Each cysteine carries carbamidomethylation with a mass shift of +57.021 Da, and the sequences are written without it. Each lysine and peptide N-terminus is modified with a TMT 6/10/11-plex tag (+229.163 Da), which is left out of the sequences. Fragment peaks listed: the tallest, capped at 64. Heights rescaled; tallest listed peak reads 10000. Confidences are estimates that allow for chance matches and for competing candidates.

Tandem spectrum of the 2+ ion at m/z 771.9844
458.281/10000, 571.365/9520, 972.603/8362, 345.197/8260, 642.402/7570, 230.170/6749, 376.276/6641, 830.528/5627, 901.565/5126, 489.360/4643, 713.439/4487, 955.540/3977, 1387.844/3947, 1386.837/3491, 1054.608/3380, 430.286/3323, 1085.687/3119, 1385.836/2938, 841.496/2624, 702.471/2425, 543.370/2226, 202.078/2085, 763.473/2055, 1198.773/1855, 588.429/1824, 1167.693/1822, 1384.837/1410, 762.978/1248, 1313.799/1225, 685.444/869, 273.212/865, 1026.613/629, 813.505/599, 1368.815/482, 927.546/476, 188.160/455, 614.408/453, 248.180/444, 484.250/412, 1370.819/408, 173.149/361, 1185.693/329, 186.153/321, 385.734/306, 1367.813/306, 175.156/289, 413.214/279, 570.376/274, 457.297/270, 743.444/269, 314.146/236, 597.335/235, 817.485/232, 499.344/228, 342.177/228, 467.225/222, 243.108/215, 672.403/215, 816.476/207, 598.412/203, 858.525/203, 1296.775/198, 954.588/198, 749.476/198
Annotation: [(230.17, "tag ion"), (243.11, "int. GAN"), (314.15, "int. AGAN"), (342.18, "int. GANV"), (345.20, "b1"), (376.28, "y1"), (430.29, "a2"), (458.28, "b2"), (489.36, "y2"), (543.37, "a3"), (571.37, "b3"), (588.43, "y3"), (614.41, "a4"), (642.40, "b4"), (685.44, "y4-NH3"), (702.47, "y4"), (713.44, "b5"), (762.98, "parent-H2O++"), (763.47, "parent-NH3++"), (813.51, "y6-NH3"), (830.53, "y6"), (841.50, "b7"), (901.57, "y7"), (927.55, "a8"), (955.54, "b8"), (972.60, "y8"), (1026.61, "a9"), (1054.61, "b9"), (1085.69, "y9"), (1167.69, "b10"), (1198.77, "y10")]
ID: DLIAAGANVLK (99%)
Mods: only the fixed ones | Formula: C64[13C]8H125N15[15N]2O19 | Calculated monoisotopic mass: 1541.9547 Da | Mass error: -0.3 ppm | Intensity explained: 82% | Backbone bonds with an ion: 9 of 10 | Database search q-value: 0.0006 | Measured neutral mass: 1541.954 Da | Order taken from the database: G6-A7

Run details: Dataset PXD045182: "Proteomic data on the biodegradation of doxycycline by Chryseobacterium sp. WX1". The sample under study is from Chryseobacterium sp. P567. Digested with trypsin. For these measurements the instrument was Orbitrap Exploris 480 and fragmentation was done by HCD.